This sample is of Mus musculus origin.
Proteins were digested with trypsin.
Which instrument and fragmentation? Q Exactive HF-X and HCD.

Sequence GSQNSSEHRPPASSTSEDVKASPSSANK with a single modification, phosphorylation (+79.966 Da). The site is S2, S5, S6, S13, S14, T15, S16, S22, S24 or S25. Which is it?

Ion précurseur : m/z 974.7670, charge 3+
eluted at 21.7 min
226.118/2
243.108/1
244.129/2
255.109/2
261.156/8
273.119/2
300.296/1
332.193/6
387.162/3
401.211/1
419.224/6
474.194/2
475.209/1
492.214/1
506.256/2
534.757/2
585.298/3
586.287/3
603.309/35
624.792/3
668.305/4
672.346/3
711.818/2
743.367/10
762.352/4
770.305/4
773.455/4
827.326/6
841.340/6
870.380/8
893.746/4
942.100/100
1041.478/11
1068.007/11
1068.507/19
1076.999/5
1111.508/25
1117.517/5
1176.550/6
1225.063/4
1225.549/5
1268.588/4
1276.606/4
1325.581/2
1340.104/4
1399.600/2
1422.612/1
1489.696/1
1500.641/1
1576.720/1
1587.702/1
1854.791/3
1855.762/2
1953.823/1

GSQNSSEHRPPASSTSEDVKAS[+79.9663]PSSANK, modified at S22. The observation of y5 at 506.256 and y6 at 603.309 is consistent with S22 and inconsistent with S24. It is S22, and not S25, that fits y4 at 419.224, y5 at 506.256 and y6 at 603.309. It is S22, and not S16, that fits b17^2+ at 870.380, b20^2+ at 1041.478 and y10 at 1068.507.

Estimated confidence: 99%
Identified fragments: QN internal 243.11, y2-NH3 244.13, b3-H2O 255.11, y2 261.16, b3 273.12, y3 332.19, b4 387.16, y4-H2O 401.21, y4 419.22, b5 474.19, b9^2+ 492.21, y5 506.26, y10^2+ 534.76, y6-H2O 585.30, y6-NH3 586.29, y6 603.31, b12^2+ 624.79, b13^2+ 668.31, b14^2+ 711.82, y8-H3PO4 743.37, b15^2+ 762.35, y7 770.31, b8 827.33, y8 841.34, b17^2+ 870.38, p-H3PO4^3+ 942.10, b20^2+ 1041.48, b21-H2O^2+ 1068.01, y10 1068.51, b21^2+ 1077.00, b22-H3PO4^2+ 1111.51, y23^2+ 1225.06, y24^2+ 1268.59, y25-H3PO4^2+ 1276.61, y25^2+ 1325.58, y13 1399.60, b14 1422.61, y15-H3PO4 1489.70, y14 1500.64, y16-H3PO4 1576.72, y15 1587.70, b18 1854.79, b19 1953.82